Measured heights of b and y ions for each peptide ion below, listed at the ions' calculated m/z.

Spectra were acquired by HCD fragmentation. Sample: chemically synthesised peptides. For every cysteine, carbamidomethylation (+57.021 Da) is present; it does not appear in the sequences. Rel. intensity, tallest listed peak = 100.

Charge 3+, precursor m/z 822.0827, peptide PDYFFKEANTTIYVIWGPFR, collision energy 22
213.087 8 b2
419.240 24 y3
476.262 100 y4
519.282 10 y8++
523.219 9 b4
657.804 24 b11++
662.341 92 y5
670.287 11 b5
714.346 29 b12++
775.425 72 y6
795.877 44 b13++
845.412 58 b14++
874.493 37 y7
901.954 35 b15++
994.993 16 b16++
1037.557 60 y8
1126.581 11 y18++
1150.641 20 y9

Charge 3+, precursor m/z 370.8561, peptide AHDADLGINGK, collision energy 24
147.113 5 y1
204.134 19 y2
209.103 24 b2
216.134 5 y4++
244.645 2 y5++
255.601 4 b5++
301.187 3 y6++
312.143 3 b6++
318.177 55 y3
324.130 11 b3
340.654 1 b7++
395.167 9 b4
431.261 20 y4
488.283 81 y5
510.194 100 b5
601.367 3 y6
623.278 6 b6
680.300 15 b7

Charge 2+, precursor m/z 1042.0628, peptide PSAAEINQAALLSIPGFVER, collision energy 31
175.119 10 y1
185.092 4 b2
256.129 16 b3
304.162 3 y2
327.166 16 b4
403.230 5 y3
456.209 44 b5
569.293 21 b6
607.320 4 y5
683.336 9 b7
704.373 100 y6
811.394 9 b8
817.457 13 y7
882.432 9 b9
904.489 40 y8
953.469 9 b10
1017.573 30 y9
1066.553 10 b11
1130.657 26 y10
1179.637 6 b12
1201.694 35 y11
1266.669 2 b13
1272.731 30 y12
1379.753 2 b14
1400.790 14 y13
1514.833 28 y14
1627.917 11 y15
1756.959 4 y16

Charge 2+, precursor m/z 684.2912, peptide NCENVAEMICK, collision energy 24
147.113 14 y1
275.081 69 b2
307.143 48 y2
404.123 30 b3
420.228 13 y3
518.166 23 b4
551.268 29 y4
617.235 28 b5
627.270 9 y10++
680.311 44 y5
751.348 100 y6
850.416 29 y7
964.459 79 y8
1093.502 84 y9

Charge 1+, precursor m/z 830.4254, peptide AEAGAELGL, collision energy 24
132.102 1 y1
189.123 2 y2
201.087 3 b2
272.124 4 b3
302.207 3 y3
329.146 14 b4
400.183 15 b5
431.250 13 y4
502.287 3 y5
529.225 67 b6
559.309 7 y6
630.346 22 y7
642.309 100 b7
699.331 33 b8
759.388 1 y8

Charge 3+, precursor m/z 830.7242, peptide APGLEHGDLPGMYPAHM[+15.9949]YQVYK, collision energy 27
147.113 62 y1
169.097 15 b2
226.119 17 b3
310.176 77 y2
339.203 17 b4
409.245 11 y3
445.722 10 b9++
468.245 31 b5
492.734 24 y7++
494.248 11 b10++
522.759 37 b11++
528.253 13 y8++
576.779 100 y9++
588.279 19 b12++
605.304 41 b6
658.311 24 y10++
669.811 11 b13++
700.366 37 y5
718.337 23 b14++
777.353 33 b8
800.868 71 y13++
847.402 20 y6
857.410 41 y14++
890.437 76 b9
895.903 15 b17++
943.434 45 y16++
977.435 14 b18++
984.461 18 y7
1011.964 55 y17++
1041.464 52 b19++
1044.511 35 b11
1076.485 23 y18++
1090.998 55 b20++
1152.551 78 y9
1161.538 25 y20++
1172.530 19 b21++
1175.551 41 b12
1338.615 29 b13

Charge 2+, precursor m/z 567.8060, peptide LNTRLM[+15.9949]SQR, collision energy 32
175.119 100 y1
228.134 33 b2
303.178 10 y2
390.210 9 y3
485.283 19 b4
650.329 19 y5
832.435 10 b7
960.493 21 b8

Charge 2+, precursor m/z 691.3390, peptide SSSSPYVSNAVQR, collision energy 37
175.071 40 b2
175.119 23 y1
262.103 3 b3
303.178 13 y2
349.135 1 b4
387.217 1 y7++
402.246 10 y3
446.188 1 b5
468.749 1 y8++
473.283 12 y4
517.275 12 y9++
560.791 1 y10++
587.326 17 y5
604.307 2 y11++
609.251 1 b6
674.358 100 y6
773.426 64 y7
936.490 40 y8
1033.542 88 y9
1120.575 8 y10
1207.607 5 y11
1294.639 1 y12

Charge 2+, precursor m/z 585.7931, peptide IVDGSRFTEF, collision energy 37
166.086 16 y1
213.160 16 b2
295.129 2 y2
328.187 2 b3
396.177 1 y3
543.245 1 y4
628.341 3 b6
699.346 3 y5
786.378 4 y6
843.400 70 y7
876.457 2 b8
958.427 100 y8
1005.500 3 b9
1057.495 30 y9

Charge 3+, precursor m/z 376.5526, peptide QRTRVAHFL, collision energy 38
132.102 29 y1
271.662 100 b4++
279.170 18 y2
285.167 11 b2
321.196 30 b5++
356.714 69 b6++
386.215 16 b3
425.244 65 b7++
500.296 9 y8++
542.316 5 b4
712.421 81 b6